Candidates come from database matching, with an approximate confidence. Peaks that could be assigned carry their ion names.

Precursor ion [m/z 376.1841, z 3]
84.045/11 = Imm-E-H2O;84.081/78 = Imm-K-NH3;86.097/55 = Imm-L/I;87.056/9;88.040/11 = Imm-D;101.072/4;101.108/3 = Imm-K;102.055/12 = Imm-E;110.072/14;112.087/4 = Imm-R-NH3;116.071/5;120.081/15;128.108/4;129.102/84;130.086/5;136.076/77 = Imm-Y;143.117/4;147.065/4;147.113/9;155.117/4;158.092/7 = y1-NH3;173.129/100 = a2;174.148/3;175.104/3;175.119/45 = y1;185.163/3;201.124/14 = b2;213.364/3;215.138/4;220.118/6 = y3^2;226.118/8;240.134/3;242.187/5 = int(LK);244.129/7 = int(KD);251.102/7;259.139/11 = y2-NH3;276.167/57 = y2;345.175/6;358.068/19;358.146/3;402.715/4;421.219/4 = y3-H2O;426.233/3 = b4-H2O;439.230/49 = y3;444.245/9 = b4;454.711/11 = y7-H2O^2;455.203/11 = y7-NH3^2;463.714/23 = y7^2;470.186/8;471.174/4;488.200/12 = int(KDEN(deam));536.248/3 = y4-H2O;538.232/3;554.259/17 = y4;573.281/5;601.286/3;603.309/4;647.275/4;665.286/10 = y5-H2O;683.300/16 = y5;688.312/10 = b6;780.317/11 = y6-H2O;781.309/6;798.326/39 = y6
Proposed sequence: SLKDEN(deam)YTR - 0.99
PTMs: deamidation on N6; Molecular formula: C47H75N13O19; Precursor error: +0.2 ppm; Share of listed intensity explained: 73%; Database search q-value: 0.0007; Observed mass: 1125.530 Da; Stretches of unproven order: S1-L2

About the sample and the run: Species of origin: Cricetulus griseus. The study characterises the cell surface proteome (surfaceome) of Chinese hamster ovary (CHO) production cells by cell surface capture of N-glycoproteins, combined with mRNA expression data, to find growth and survival signaling receptors and ligands. It is a descriptive inventory without experimental groups. The sample: strain: CHO cells; material: cells; extract: cell surface capture N-glycopeptides (biotin hydrazide, streptavidin, PNGaseF release). The enzyme used for digestion was trypsin. Spectra from Q Exactive HF-X.